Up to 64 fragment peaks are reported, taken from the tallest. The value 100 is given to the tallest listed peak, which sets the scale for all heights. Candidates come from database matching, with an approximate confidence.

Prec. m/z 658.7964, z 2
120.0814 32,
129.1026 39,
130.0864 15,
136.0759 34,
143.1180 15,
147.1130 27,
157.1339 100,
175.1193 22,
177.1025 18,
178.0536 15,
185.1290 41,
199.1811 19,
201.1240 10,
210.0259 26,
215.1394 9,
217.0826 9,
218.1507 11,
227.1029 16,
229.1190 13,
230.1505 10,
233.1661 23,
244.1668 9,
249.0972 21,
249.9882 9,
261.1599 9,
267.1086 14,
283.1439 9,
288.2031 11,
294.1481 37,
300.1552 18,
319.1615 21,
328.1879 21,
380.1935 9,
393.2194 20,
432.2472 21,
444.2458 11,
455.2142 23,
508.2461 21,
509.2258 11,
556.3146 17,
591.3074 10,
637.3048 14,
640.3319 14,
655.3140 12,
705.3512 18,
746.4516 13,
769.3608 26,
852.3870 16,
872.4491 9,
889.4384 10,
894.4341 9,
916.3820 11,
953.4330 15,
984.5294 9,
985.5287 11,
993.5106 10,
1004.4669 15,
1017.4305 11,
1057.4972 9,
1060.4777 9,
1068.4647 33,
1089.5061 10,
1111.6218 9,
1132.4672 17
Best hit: ALDTM[+15.9949]NFDVM[+15.9949]K - 99%
Modifications: oxidation on M5 and oxidation on M10; Calculated mass: 1315.5788 Da; Explained intensity: 45%; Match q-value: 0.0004; Protein match: Polyadenylate-binding protein (Pabpc4, Q6PHQ9); Protein positions: 68-78; Neutral mass: 1315.578 Da; Order taken from the database: A1-L2
Ions assigned:
120.08: Imm-F
129.10: y1-H2O
130.09: y1-NH3
147.11: y1
157.13: a2
185.13: b2
230.15: y2-CH4SO
294.15: y2
300.16: b3
393.22: y3
444.25: y4-CH4SO
508.25: y4
509.23: y8++
637.30: y5-H2O
655.31: y5
769.36: y6
916.38: y7
1017.43: y8
1068.46: y9-CH4SO
1132.47: y9

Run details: This sample is of Mus musculus origin. Sample conditions: extract: gel band, in-gel tryptic digest. Cleaved with trypsin. The peptide ions were fragmented by HCD; the mass spectrometer was Q Exactive.